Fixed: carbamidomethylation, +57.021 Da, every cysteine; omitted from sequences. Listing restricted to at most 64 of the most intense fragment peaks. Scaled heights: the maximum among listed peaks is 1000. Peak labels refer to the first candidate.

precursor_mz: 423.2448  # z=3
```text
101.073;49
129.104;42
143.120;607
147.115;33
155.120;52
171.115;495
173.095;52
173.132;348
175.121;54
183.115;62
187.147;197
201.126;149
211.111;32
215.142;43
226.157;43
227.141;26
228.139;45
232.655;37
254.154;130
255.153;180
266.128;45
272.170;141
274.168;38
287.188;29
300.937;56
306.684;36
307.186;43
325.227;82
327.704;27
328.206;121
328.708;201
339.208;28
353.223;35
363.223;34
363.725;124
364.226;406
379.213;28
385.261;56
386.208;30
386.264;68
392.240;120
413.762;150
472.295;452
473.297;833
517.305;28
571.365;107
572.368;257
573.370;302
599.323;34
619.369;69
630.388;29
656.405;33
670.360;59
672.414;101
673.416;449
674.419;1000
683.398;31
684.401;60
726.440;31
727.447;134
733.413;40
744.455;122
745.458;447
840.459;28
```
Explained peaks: {"129.104": "y1-H2O", "147.115": "y1", "187.147": "a2", "215.142": "b2", "599.323": "y5", "670.360": "y6"}
Match: TIVNGLASDHLK (0.90)
PTMs: none
Calculated monoisotopic mass: 1266.6932 Da
Error: +15.3 ppm
Bonds covered: 4 of 11
From protein: Homoserine dehydrogenase (hom, A0A1D2KIY0)
Residues: 141-152
Neutral mass: 1266.713 Da
Probably mixed in: VATVSLPR/2 at m/z 421.76, with b2 171.115, y1 175.121, y3 385.261, y4 472.295, y5 571.365, y6 672.414

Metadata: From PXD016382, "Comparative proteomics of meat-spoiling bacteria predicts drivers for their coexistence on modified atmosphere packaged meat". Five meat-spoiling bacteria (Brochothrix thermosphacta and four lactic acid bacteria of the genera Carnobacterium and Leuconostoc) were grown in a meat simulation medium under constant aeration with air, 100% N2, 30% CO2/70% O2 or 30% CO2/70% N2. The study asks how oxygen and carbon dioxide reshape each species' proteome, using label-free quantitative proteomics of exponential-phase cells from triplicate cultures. Sample details: material: bacterial cells; medium: meat simulation medium; time: exponential growth phase. Protease: trypsin. Mass spectrometer Q Exactive HF-X, fragmentation HCD.